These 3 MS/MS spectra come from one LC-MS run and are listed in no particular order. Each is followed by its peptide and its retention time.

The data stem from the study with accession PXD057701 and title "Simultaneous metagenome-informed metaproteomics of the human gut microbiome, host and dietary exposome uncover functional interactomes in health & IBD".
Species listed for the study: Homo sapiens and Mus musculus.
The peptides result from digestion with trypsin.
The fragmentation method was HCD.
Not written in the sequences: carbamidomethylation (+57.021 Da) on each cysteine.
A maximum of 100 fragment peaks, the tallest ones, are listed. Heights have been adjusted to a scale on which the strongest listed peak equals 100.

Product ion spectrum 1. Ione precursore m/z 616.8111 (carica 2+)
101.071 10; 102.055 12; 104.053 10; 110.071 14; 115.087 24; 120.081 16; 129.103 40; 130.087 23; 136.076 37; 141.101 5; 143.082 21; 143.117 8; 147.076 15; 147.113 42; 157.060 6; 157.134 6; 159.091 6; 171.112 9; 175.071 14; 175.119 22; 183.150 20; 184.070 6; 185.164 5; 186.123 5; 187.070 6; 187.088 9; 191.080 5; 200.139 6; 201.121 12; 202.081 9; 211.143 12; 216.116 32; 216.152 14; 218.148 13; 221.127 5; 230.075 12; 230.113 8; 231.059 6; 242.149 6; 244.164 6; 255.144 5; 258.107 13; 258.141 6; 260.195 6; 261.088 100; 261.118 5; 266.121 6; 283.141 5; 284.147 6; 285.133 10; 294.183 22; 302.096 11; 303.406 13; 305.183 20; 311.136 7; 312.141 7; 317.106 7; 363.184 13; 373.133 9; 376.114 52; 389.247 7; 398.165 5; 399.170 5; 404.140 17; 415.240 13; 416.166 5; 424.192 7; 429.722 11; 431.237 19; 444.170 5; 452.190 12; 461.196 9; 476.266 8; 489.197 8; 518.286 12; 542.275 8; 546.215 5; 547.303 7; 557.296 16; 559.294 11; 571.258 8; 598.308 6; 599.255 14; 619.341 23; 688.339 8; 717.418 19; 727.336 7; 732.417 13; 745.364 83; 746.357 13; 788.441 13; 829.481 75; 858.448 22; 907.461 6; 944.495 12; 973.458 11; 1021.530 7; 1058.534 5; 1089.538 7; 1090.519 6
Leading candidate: SSNDPLTETIR
Match probability: 0.99
Ions assigned:
102.055	imm E
147.076	a2
157.060	b2-H2O
175.071	b2
175.119	y1
261.118	a3
389.247	y3
404.140	b4
415.240	y7++
518.286	y4
619.341	y5
732.417	y6
829.481	y7
944.495	y8
1058.534	y9
Elution time: 44.0 minutes

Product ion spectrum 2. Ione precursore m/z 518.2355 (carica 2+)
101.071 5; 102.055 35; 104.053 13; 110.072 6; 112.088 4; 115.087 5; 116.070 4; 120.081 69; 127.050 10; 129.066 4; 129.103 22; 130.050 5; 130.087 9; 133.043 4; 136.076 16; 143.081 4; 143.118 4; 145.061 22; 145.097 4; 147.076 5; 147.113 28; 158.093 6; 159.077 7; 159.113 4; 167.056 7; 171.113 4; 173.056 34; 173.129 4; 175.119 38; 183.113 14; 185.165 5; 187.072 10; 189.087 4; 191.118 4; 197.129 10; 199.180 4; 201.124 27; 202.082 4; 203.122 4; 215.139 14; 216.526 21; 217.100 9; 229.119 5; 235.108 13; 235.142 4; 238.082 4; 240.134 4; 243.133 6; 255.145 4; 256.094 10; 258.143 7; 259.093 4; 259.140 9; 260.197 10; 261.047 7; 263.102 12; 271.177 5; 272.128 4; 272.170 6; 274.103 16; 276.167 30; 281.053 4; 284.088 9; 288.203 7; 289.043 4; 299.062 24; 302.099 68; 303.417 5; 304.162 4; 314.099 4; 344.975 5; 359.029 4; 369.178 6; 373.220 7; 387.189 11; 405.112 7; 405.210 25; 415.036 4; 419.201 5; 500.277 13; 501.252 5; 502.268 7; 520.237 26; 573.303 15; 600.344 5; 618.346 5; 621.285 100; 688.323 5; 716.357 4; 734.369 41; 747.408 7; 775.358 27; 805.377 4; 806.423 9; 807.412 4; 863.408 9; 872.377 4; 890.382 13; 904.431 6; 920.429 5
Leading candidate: GDELTTDER
Match probability: 0.95
Ions assigned:
102.055	imm E
112.088	imm R-NH3
145.061	a2
158.093	y1-NH3
173.056	b2
175.119	y1
274.103	a3
284.088	b3-H2O
302.099	b3
304.162	y2
520.237	y4
621.285	y5
716.357	y6-H2O
734.369	y6
863.408	y7
Elution time: 21.7 minutes

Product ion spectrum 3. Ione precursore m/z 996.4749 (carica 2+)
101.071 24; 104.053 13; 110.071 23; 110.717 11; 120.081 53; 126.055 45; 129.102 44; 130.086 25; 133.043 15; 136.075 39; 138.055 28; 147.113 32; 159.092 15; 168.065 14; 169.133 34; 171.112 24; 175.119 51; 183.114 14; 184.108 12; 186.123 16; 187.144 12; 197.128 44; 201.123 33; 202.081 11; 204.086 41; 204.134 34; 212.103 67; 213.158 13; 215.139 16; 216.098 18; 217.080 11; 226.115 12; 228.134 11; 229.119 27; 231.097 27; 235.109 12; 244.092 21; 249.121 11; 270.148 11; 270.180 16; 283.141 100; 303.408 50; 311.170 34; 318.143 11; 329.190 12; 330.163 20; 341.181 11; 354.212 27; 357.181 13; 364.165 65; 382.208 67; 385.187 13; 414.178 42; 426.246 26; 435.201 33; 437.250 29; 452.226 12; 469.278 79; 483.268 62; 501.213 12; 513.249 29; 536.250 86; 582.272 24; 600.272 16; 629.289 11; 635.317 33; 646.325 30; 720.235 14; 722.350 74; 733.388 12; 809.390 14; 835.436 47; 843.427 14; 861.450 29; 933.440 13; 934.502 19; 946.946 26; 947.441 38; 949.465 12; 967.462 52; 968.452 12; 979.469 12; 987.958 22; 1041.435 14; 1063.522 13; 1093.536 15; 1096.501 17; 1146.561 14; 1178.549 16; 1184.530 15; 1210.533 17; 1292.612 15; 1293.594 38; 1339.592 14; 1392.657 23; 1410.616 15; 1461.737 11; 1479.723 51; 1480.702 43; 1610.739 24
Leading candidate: VPNAMSVN(+0.98)DEVLSVTACGK
Match probability: 0.95
Ions assigned:
104.053	imm M
129.102	y1-H2O
130.086	y1-NH3
133.043	imm C(cam)
147.113	y1
169.133	a2
186.123	y2-H2O
197.128	b2
204.134	y2
283.141	int. PNA
311.170	b3
354.212	a4
364.165	y3
382.208	b4
414.178	int. PNAM
435.201	y4
501.213	int. PNAMS
513.249	b5
536.250	y5
582.272	b6-H2O
635.317	y6
722.350	y7
835.436	y8
934.502	y9
946.946	y18++
947.441	y18++ isotope
987.958	precursor-NH3++
1293.594	y12
1392.657	y13
1610.739	y15
Elution time: 72.0 minutes